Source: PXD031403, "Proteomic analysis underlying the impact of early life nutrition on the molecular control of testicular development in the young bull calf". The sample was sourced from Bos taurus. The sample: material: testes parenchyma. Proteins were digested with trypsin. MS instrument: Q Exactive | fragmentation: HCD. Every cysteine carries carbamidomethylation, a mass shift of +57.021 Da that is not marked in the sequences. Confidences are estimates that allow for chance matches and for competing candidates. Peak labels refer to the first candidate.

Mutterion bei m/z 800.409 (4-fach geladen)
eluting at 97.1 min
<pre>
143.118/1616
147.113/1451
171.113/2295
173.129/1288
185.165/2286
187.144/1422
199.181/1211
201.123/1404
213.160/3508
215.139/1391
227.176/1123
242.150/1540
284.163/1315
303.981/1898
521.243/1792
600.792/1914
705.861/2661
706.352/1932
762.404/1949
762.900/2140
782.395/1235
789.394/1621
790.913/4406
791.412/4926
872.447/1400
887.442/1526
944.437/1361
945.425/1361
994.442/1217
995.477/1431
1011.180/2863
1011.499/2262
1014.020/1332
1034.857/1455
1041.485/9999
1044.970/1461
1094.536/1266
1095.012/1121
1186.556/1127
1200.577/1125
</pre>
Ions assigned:
y1 +K: 147.113
y8: 944.437
y9 +P: 1041.485
y9^2: 521.243
b11: 1200.577
b11^2: 600.792
b13^2 +PL: 705.861
b14^2 +L: 762.404
b15^2 +G: 790.913
b16^2 +Y: 872.447
b15-NH3^2: 782.395
b19-H2O^2: 1014.020
b14^2 isotope: 762.900
b15^2 isotope: 791.412
What it could be:
1. SHQDNHPLASLPLLGYSLTIPSESEDIHK (fairly high, 90%)
Matched intensity: 47%
Backbone bonds with an ion: 8 of 28
From protein: FERM, ARHGEF and pleckstrin domain-containing protein 1 (FARP1, A0ABI0P3S2)
Species: Bos taurus
Neutral mass: 3197.607 Da